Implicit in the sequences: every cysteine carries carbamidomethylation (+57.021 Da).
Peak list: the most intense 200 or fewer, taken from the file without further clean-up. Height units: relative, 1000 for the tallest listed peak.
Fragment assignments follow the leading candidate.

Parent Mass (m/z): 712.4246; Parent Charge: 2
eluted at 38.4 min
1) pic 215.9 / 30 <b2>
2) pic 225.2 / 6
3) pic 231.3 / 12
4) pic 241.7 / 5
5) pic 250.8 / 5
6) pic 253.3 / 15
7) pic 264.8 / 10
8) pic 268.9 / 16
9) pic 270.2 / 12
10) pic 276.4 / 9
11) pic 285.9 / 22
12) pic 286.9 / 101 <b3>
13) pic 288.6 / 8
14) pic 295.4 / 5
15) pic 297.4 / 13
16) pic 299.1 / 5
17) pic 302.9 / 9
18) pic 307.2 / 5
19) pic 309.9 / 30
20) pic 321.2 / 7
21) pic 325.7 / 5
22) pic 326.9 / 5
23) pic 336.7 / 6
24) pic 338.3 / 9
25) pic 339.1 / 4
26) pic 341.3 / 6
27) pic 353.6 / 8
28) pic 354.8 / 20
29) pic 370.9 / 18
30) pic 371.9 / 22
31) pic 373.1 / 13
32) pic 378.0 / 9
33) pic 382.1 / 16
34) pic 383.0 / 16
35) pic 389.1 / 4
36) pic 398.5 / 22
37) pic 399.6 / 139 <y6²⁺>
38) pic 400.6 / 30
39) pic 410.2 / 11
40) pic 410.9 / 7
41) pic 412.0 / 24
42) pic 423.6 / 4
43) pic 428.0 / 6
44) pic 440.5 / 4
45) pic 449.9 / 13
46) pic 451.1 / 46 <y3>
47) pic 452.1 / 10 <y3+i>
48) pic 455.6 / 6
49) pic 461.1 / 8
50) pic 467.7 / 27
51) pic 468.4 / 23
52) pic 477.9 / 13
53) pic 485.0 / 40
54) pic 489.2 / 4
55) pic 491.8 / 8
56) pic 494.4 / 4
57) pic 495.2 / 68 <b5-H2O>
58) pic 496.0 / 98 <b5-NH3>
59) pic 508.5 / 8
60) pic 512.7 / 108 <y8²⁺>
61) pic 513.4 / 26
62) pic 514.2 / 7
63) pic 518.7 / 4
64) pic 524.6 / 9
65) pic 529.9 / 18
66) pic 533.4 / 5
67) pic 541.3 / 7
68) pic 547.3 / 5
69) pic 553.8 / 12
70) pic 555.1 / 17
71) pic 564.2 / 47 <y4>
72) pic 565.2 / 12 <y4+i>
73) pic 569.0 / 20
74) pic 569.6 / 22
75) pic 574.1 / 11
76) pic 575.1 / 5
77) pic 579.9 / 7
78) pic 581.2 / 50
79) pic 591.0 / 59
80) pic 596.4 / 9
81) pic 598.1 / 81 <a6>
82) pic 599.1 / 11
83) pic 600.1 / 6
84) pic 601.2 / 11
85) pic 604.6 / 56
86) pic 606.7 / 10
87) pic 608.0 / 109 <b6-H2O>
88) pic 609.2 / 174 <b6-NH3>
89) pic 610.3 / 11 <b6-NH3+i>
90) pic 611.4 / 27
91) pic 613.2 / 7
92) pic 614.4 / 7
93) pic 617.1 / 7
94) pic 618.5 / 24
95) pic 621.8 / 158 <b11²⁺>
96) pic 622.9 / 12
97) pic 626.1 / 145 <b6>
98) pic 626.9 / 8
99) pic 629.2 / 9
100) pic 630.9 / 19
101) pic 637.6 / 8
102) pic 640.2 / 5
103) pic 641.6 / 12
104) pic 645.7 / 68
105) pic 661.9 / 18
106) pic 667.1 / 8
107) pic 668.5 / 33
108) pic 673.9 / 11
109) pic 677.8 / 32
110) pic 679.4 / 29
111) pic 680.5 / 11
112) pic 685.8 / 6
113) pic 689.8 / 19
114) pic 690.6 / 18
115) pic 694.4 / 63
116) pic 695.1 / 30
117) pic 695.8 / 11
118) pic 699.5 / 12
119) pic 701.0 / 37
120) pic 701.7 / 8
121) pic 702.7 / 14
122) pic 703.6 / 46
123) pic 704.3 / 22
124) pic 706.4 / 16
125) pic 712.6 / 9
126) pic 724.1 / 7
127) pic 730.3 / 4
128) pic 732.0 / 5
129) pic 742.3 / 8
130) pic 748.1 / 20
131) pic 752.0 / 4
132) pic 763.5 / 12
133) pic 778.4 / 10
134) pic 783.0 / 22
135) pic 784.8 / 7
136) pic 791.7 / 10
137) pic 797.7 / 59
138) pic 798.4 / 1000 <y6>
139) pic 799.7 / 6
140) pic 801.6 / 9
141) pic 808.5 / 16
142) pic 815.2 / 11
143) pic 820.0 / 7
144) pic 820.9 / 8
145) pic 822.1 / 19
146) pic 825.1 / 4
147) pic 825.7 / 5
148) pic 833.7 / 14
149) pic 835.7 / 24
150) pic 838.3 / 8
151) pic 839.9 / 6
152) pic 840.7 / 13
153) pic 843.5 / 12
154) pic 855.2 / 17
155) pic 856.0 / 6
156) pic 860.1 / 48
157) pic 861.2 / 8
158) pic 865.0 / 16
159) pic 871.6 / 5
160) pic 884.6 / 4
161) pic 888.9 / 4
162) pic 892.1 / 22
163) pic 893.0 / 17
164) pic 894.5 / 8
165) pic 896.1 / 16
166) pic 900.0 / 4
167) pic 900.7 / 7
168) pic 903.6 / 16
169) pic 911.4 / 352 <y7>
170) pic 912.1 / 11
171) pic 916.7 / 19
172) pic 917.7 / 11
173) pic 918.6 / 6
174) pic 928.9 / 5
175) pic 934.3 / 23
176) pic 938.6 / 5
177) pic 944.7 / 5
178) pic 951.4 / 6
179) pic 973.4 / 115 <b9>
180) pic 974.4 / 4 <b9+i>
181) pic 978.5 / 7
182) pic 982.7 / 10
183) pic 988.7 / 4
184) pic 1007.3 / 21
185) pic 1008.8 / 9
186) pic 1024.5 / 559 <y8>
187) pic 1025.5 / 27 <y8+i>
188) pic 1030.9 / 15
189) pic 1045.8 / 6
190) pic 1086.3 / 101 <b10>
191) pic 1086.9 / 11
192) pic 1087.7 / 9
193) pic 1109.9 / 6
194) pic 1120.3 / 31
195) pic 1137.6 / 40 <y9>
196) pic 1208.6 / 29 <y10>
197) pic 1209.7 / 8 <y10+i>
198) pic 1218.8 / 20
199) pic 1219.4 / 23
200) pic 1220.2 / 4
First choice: TNAILLPHIIRY [0.99]
PTMs: none
Calculated mass: 1422.8347 Da
Error: -0.1 ppm
Share of listed intensity explained: 59%
Protein match: Aldehyde-alcohol dehydrogenase (C8U37_1337, A0A2T5I843)
Position in protein: 746-757
Specificity: one end was not made by the enzyme

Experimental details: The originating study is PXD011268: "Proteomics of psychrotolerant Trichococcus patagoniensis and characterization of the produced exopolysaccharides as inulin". Sample species: Trichococcus patagoniensis. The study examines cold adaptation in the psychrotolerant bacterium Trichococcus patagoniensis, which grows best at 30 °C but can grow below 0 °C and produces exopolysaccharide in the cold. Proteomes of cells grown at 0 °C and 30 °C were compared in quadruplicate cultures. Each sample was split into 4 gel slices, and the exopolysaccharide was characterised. Protease for the digest: trypsin. Acquisition: CID on LTQ Orbitrap. Fragment m/z values are accurate only to about 0.5.